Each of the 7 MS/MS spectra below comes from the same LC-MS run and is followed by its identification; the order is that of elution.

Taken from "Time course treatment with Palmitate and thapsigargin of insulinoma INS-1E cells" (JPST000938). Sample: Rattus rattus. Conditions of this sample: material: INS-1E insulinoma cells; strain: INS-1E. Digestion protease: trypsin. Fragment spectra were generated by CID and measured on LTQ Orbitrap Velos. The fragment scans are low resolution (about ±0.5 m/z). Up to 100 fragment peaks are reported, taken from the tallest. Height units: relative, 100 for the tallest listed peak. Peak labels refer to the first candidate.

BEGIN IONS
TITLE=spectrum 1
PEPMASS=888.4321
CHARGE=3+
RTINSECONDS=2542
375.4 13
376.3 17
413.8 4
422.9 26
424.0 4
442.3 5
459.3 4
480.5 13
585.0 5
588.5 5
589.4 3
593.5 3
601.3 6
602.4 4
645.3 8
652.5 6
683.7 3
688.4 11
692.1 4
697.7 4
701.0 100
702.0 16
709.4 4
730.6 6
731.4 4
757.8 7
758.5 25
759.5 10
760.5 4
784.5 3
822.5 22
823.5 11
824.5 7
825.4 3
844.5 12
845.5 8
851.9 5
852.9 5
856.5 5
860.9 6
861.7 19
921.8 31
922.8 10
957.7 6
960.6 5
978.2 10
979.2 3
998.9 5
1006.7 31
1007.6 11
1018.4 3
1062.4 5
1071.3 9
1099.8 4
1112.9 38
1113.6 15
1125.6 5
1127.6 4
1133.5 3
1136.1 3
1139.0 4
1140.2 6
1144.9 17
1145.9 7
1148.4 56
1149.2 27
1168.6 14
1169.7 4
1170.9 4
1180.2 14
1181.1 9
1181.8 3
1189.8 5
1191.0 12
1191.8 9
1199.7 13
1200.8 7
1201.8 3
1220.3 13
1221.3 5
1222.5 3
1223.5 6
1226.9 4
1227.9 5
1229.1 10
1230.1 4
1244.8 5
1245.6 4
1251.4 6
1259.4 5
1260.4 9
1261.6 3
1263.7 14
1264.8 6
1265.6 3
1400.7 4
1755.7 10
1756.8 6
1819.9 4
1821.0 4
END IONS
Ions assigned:
| m/z | ion |
|---|---|
| 375.4 | y3 |
| 601.3 | y5 |
| 688.4 | y6 |
| 844.5 | y7 |
| 422.9 | y7++ |
| 480.5 | y8++ |
| 593.5 | y10++ |
| 1400.7 | y12 |
| 701.0 | y12++ |
| 758.5 | y13++ |
| 921.8 | y16++ |
| 978.2 | y17++ |
| 1006.7 | y18++ |
| 1071.3 | y19++ |
| 1144.9 | y20++ |
| 376.3 | b1 |
| 652.5 | b3 |
| 709.4 | b4 |
| 1263.7 | b9 |
| 852.9 | b13++ |
| 1819.9 | b14 |
| 1168.6 | y10-NH3 |
| 822.5 | b5 or y14++ |
| 845.5 | y7 isotope |
| 1169.7 | y10-NH3 isotope |
| 1264.8 | b9 isotope |
| 1821.0 | b14 isotope |
Peptide: [iTRAQ8plex]-AM[Oxidation]EGIPTQDSQPEDRSPELSR, high
Formula: C102[13C]7H179N32[15N]O42S | Mass error: -2.5 ppm

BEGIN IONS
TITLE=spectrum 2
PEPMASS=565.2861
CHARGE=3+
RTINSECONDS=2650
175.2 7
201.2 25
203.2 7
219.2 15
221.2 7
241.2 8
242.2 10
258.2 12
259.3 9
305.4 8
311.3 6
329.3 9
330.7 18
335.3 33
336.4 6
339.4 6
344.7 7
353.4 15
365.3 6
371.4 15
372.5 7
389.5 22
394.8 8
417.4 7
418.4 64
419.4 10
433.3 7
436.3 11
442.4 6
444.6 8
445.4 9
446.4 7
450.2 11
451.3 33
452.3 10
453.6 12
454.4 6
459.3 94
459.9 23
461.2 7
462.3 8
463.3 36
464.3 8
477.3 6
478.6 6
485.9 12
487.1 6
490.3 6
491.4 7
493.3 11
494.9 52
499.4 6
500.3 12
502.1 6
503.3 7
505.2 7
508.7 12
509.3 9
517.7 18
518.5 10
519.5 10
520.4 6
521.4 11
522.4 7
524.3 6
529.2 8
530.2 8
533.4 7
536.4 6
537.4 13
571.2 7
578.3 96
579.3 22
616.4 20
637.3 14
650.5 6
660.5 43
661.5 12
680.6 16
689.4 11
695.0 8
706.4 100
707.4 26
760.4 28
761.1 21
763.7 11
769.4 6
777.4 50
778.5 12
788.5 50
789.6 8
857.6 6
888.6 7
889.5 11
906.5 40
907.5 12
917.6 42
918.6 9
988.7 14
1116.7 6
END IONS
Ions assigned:
| m/z | ion |
|---|---|
| 175.2 | y1 |
| 335.3 | y2 |
| 463.3 | y3 |
| 578.3 | y4 |
| 706.4 | y5 |
| 777.4 | y6 |
| 389.5 | y6++ |
| 906.5 | y7 |
| 453.6 | y7++ |
| 517.7 | y8++ |
| 418.4 | b1 |
| 660.5 | b3 |
| 788.5 | b4 |
| 917.6 | b5 |
| 459.3 | b5++ |
| 988.7 | b6 |
| 494.9 | b6++ |
| 1116.7 | b7 |
| 616.4 | b8++ |
| 680.6 | b9++ |
| 485.9 | b6-H2O++ |
| 760.4 | b10++ or y6-NH3 |
| 419.4 | b1 isotope |
| 464.3 | y3 isotope |
| 579.3 | y4 isotope |
| 661.5 | b3 isotope |
| 707.4 | y5 isotope |
| 778.5 | y6 isotope |
| 789.6 | b4 isotope |
| 907.5 | y7 isotope |
| 918.6 | b5 isotope |
Peptide: [iTRAQ8plex]-LELQEAQDQC[Carbamidomethyl]R, high
Formula: C62[13C]7H116N21[15N]O25S | Mass error: -2.5 ppm

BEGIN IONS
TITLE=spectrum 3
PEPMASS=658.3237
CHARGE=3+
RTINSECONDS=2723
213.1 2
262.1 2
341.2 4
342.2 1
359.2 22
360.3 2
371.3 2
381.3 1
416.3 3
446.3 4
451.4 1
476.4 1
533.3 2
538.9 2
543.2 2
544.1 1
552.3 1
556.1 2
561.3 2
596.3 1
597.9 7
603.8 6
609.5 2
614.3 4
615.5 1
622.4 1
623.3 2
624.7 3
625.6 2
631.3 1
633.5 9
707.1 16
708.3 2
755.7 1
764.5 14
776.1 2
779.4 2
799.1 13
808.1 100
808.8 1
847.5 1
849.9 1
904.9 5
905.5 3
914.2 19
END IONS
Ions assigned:
| m/z | ion |
|---|---|
| 262.1 | y2 |
| 359.2 | y3 |
| 446.3 | y4 |
| 561.3 | y5 |
| 597.9 | b7++ |
| 633.5 | b8++ |
| 707.1 | b9++ |
| 764.5 | b10++ |
| 808.1 | b11++ |
| 914.2 | b13++ |
| 341.2 | y3-H2O |
| 543.2 | y5-H2O |
| 799.1 | b11-H2O++ |
| 360.3 | y3 isotope |
Peptide: [iTRAQ8plex]-RIITYNEAM[Oxidation]DSPDQ, high
Formula: C76[13C]7H133N22[15N]O30S | Mass error: -1.1 ppm

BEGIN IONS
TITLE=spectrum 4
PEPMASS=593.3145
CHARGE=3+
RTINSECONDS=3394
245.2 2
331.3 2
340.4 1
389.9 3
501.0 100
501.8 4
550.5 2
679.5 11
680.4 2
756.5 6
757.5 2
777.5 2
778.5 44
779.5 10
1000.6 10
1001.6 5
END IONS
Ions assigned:
| m/z | ion |
|---|---|
| 756.5 | y6 |
| 1000.6 | y8 |
| 501.0 | y8++ |
| 679.5 | b4 |
| 778.5 | b5 |
| 389.9 | b5++ |
| 680.4 | b4 isotope |
| 757.5 | y6 isotope |
| 779.5 | b5 isotope |
| 1001.6 | y8 isotope |
Peptide: [iTRAQ8plex]-SDTAVPM[Oxidation]PLLEER, fairly high
Formula: C69[13C]7H128N19[15N]O26S | Mass error: -1.0 ppm

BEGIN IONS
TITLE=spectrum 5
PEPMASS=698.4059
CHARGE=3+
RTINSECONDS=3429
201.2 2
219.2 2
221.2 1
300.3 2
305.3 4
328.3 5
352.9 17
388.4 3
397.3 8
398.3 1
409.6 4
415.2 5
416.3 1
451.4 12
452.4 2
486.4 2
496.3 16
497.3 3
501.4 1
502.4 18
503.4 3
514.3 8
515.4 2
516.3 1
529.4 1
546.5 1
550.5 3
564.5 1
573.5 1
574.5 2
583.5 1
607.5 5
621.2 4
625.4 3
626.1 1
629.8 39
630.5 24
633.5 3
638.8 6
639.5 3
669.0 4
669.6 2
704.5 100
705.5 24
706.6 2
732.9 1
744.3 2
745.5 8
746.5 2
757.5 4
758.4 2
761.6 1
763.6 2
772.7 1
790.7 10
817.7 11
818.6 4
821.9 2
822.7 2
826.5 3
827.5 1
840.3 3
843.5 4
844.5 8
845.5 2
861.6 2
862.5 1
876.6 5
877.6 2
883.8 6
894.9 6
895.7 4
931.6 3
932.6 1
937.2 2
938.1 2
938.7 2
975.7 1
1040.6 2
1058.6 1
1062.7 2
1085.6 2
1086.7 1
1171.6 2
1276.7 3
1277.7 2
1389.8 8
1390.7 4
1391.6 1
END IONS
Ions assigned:
| m/z | ion |
|---|---|
| 451.4 | y1 |
| 550.5 | y2 |
| 607.5 | y3 |
| 704.5 | y4 |
| 352.9 | y4++ |
| 817.7 | y5 |
| 669.0 | y7++ |
| 790.7 | y9++ |
| 840.3 | y10++ |
| 883.8 | y11++ |
| 328.3 | b3 |
| 415.2 | b4 |
| 514.3 | b5 |
| 757.5 | b7 |
| 844.5 | b8 |
| 1276.7 | b9 |
| 1389.8 | b10 |
| 397.3 | b4-H2O |
| 496.3 | b5-H2O |
| 826.5 | b8-H2O |
| 629.8 | b9-H2O++ |
| 201.2 | a2 |
| 300.3 | a3 |
| 398.3 | b4-H2O isotope |
| 416.3 | b4 isotope |
| 452.4 | y1 isotope |
| 497.3 | b5-H2O isotope |
| 515.4 | b5 isotope |
| 705.5 | y4 isotope |
| 758.4 | b7 isotope |
| 818.6 | y5 isotope |
| 845.5 | b8 isotope |
| 1277.7 | b9 isotope |
| 1390.7 | b10 isotope |
Peptide: [Acetyl]-ADVSVDQSK[iTRAQ8plex]LPGVK[iTRAQ8plex], high
Formula: C78[13C]14H157N23[15N]2O29 | Mass error: -1.5 ppm

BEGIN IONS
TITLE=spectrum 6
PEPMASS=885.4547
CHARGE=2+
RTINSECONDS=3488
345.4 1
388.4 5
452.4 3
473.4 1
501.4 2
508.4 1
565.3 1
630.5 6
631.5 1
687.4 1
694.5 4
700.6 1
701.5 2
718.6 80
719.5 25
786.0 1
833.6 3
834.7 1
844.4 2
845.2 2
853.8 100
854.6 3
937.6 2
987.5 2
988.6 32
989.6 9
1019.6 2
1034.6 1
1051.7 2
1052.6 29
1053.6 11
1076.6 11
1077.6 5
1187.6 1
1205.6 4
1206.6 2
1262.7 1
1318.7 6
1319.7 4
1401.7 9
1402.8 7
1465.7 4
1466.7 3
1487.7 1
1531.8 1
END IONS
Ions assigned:
| m/z | ion |
|---|---|
| 508.4 | y4 |
| 718.6 | y6 |
| 833.6 | y7 |
| 1076.6 | y10 |
| 1205.6 | y11 |
| 1318.7 | y12 |
| 452.4 | b1 |
| 694.5 | b3 |
| 937.6 | b6 |
| 1052.6 | b7 |
| 1262.7 | b9 |
| 1187.6 | y11-H2O |
| 1034.6 | b7-H2O |
| 719.5 | y6 isotope |
| 834.7 | y7 isotope |
| 1053.6 | b7 isotope |
| 1077.6 | y10 isotope |
| 1206.6 | y11 isotope |
| 1319.7 | y12 isotope |
Peptide: [iTRAQ8plex]-M[Oxidation]LEGGEDPLYVAR, high
Formula: C70[13C]7H124N19[15N]O25S | Mass error: -1.4 ppm

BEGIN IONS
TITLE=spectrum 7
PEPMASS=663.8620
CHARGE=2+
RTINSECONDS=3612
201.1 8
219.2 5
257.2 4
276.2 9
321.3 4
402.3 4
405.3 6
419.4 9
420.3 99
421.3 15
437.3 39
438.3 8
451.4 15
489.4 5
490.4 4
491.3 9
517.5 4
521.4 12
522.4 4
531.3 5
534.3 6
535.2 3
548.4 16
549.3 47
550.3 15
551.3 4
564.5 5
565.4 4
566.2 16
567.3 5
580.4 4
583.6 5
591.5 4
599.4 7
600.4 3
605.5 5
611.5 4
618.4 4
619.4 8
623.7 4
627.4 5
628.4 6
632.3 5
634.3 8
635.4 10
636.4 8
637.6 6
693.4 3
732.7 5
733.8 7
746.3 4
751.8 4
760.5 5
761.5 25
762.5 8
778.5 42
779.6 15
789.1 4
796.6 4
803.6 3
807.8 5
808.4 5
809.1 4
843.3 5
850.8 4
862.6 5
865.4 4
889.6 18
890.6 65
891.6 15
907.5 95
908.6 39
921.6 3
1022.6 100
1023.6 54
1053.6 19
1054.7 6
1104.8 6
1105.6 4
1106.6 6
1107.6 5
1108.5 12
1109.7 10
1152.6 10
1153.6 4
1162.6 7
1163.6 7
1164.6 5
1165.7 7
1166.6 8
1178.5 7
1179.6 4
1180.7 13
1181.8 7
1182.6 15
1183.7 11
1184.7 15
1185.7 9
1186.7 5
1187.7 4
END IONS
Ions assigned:
| m/z | ion |
|---|---|
| 437.3 | y3 |
| 566.2 | y4 |
| 778.5 | y6 |
| 907.5 | y7 |
| 420.3 | b1 |
| 549.3 | b2 |
| 761.5 | b4 |
| 890.6 | b5 |
| 1053.6 | b6 |
| 1152.6 | b7 |
| 257.2 | y2-NH3 |
| 419.4 | y3-H2O |
| 548.4 | y4-H2O |
| 760.5 | y6-H2O |
| 889.6 | y7-H2O |
| 531.3 | b2-H2O |
| 521.4 | a2 |
| 421.3 | b1 isotope |
| 438.3 | y3 isotope |
| 550.3 | b2 isotope |
| 567.3 | y4 isotope |
| 762.5 | b4 isotope |
| 779.6 | y6 isotope |
| 891.6 | b5 isotope |
| 908.6 | y7 isotope |
| 1054.7 | b6 isotope |
| 1153.6 | b7 isotope |
Peptide: [iTRAQ8plex]-DELVEYVR, high
Formula: C52[13C]7H95N14[15N]O19 | Mass error: -3.0 ppm